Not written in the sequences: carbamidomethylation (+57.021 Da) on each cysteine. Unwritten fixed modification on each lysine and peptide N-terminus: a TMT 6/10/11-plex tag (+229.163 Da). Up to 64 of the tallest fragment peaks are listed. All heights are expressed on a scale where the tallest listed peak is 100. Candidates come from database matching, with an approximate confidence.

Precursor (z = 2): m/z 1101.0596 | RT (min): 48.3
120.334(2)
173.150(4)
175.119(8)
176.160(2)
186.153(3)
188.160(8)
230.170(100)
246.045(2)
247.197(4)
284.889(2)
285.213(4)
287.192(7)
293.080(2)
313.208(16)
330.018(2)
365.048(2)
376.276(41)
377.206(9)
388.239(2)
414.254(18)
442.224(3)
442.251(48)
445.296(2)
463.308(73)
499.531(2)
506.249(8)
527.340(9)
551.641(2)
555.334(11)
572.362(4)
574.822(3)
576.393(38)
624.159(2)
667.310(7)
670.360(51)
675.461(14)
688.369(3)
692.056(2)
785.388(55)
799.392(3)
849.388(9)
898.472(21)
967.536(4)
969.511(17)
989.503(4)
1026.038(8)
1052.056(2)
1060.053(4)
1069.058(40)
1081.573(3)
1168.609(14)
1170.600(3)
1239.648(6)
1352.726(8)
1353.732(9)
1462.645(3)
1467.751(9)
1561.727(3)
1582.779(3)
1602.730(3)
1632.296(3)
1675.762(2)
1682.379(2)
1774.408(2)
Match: M[+15.9949]EIDDLASNM[+31.9898]EVISK, probability 90%
Mods: oxidation on M1 and dioxidation on M10; Theoretical neutral mass: 2200.1009 Da; Intensity explained: 78%; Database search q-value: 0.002; From protein: Myosin-1 (Myh1, Q5SX40); Position in protein: 1233-1247; Species: Mus musculus
Marked peaks: 230.17 = intact tag | 376.28 = y1 | 377.21 = b1 | 442.25 = b2-CH4SO | 445.30 = y2-H2O | 463.31 = y2 | 506.25 = b2 | 555.33 = b3-CH4SO | 576.39 = y3 | 670.36 = b4-CH4SO | 675.46 = y4 | 785.39 = b5-CH4SO | 849.39 = b5 | 898.47 = b6-CH4SO | 967.54 = y6 | 969.51 = b7-CH4SO | 1069.06 = precursor-CH4SO 2+ | 1081.57 = y7 | 1168.61 = y8 | 1239.65 = y9 | 1352.73 = y10 | 1353.73 = y10 iso1 | 1467.75 = y11 | 1561.73 = b12-CH4SO | 1582.78 = y12

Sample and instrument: The sample was prepared from Mus musculus. enzyme=trypsin. The spectra come from Q Exactive, and fragmentation was by HCD.